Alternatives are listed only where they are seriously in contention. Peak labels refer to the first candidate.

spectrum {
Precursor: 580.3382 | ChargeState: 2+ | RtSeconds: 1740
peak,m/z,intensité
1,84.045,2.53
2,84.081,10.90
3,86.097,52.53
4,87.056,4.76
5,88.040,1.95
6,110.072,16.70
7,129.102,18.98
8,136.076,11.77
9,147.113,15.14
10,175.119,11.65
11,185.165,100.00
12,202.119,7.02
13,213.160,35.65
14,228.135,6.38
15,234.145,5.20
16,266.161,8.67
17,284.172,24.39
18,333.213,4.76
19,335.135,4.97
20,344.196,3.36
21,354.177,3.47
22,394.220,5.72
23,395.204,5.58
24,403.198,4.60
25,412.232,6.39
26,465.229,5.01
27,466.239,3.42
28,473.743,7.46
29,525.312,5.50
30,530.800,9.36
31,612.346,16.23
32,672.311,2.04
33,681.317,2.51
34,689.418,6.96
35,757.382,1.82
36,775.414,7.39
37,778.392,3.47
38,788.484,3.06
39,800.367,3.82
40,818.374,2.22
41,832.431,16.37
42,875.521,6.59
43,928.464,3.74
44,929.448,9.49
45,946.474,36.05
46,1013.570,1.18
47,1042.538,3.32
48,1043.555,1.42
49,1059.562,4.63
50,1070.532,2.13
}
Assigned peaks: y1 147.113, y2 234.145, y3 333.213, y6 689.418, y7 788.484, y8 875.521, y10^2 530.800, b10 1013.570, b4-18 354.177, a2 129.102, imm. Q-17 84.045, imm. K-17 84.081, imm. L/I 86.097, imm. D 88.040
Likeliest peptide: VGQSVLKDVSK, probability 99%
Mods: none; Calculated monoisotopic mass: 1158.6608 Da; Precursor error: +0.9 ppm; Bonds covered: 7 of 10; Precursor neutral mass: 1158.662 Da
Looks chimeric with: VLNGYSLQHK/2 at m/z 579.82, with b2 213.160, y2 284.172, y3 412.232, y4 525.312, y5 612.346, y6 775.414, y7 832.431, y8 946.474, y9 1059.562

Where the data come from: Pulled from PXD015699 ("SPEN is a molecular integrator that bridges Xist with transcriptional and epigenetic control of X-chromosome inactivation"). The sample analysed here came from Mus musculus. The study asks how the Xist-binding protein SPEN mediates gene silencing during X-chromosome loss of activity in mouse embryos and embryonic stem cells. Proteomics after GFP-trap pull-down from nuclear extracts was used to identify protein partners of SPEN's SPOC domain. Sample details: material: nuclear extract; extract: GFP-trap immunoprecipitate. The enzyme used for digestion was trypsin. MS instrument: Q Exactive HF-X | fragmentation: HCD.